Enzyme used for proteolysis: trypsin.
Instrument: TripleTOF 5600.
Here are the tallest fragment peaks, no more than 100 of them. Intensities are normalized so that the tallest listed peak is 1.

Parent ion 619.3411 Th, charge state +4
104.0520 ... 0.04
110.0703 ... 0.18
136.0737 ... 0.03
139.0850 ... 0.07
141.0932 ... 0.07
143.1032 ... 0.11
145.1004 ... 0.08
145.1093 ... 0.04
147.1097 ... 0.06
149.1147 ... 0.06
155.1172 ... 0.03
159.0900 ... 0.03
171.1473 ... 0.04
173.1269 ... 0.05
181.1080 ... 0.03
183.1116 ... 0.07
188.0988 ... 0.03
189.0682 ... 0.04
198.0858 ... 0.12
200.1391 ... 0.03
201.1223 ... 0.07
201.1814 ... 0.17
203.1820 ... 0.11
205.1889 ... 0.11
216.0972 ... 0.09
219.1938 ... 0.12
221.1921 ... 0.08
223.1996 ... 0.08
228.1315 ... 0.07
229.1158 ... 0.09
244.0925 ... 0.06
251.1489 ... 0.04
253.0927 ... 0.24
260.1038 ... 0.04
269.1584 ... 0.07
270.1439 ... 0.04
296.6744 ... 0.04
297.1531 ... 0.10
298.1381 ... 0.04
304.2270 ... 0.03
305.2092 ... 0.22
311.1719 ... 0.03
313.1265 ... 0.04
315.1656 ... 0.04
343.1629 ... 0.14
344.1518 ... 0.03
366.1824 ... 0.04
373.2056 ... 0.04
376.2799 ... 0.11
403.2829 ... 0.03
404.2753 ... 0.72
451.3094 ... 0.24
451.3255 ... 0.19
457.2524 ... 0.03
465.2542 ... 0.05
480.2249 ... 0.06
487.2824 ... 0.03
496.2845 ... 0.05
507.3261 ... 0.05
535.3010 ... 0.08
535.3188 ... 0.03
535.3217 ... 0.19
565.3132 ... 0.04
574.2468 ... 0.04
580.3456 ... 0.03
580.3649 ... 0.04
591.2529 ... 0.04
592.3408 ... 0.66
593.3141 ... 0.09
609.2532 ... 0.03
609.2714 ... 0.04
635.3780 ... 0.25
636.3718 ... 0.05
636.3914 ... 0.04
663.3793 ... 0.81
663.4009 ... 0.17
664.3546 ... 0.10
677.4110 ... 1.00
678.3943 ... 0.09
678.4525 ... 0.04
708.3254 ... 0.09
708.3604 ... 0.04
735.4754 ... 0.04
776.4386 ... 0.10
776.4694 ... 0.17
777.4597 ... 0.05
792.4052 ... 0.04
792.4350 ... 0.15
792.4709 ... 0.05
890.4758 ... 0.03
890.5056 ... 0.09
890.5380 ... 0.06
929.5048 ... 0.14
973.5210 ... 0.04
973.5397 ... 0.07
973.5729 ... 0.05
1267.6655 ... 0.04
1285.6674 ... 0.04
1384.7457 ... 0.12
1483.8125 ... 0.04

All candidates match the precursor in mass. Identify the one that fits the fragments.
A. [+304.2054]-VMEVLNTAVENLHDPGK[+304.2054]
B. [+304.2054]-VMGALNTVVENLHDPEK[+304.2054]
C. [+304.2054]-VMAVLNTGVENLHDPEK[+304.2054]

Answer B: [+304.2054]-VMGALNTVVENLHDPEK[+304.2054]. Number of matched b and y ions: 4 for A, 15 for B and 10 for C.

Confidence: 0.99
Ions assigned:
104.0520 imm M
110.0703 imm H
173.1269 int(TV-CO)
183.1116 int(TV-H2O)
189.0682 int(MG)
198.0858 int(NT-H2O)
201.1223 int(TV)
216.0972 int(NT)
244.0925 int(EN)
251.1489 int(LH)
253.0927 int(HD)
297.1531 int(NTV-H2O)
315.1656 int(NTV)
343.1629 int(VEN)
376.2799 a1
404.2753 b1
451.3255 y1
465.2542 y5++
507.3261 a2
535.3217 b2
580.3649 y2
592.3408 b3
663.3793 b4
677.4110 y3
776.4694 b5
792.4350 y4
890.4758 b14-H2O++
890.5056 b6
929.5048 y5
973.5397 b7-H2O
1267.6655 y8-H2O
1285.6674 y8
1384.7457 y9
1483.8125 y10